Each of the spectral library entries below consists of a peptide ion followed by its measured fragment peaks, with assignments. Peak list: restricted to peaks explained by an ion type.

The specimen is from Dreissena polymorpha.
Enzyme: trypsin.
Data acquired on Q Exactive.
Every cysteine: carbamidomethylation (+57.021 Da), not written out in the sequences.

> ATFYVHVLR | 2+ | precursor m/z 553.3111
	86.097 [100] immonium L/I
	110.072 [26] immonium H
	120.081 [71] immonium F
	136.076 [28] immonium Y
	145.097 [14] a2
	155.081 [5] b2-H2O
	158.092 [5] y1-NH3
	173.092 [8] b2
	175.119 [33] y1
	209.140 [6] internal VH-CO
	221.129 [10] internal TF-CO
	237.134 [7] internal VH
	249.123 [6] internal TF
	262.668 [9] y4++
	270.190 [6] y2-H2O
	283.144 [10] internal FY-CO
	288.202 [7] y2
	302.150 [17] b3-H2O
	311.139 [5] internal FY
	312.203 [10] y5++
	387.272 [10] y3
	393.734 [7] y6++
	467.269 [5] y7++
	524.331 [38] y4
	623.399 [32] y5
	786.461 [32] y6
	933.532 [17] y7
How sure: confident

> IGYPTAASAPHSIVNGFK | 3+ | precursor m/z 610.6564
	129.102 [25] y1-H2O
	130.086 [7] y1-NH3
	136.076 [100] immonium Y
	147.113 [13] y1
	171.113 [20] b2
	252.135 [10] internal PTA-H2O
	270.145 [6] internal PTA
	341.181 [6] internal PTAA
	465.247 [6] y4
	499.775 [8] y9++
	564.315 [6] y5
	649.846 [6] y13++
	700.370 [6] y14++
	764.429 [8] y7
	901.487 [5] y8
	998.540 [33] y9
	1156.605 [7] y11
	1227.651 [5] y12
How sure: confident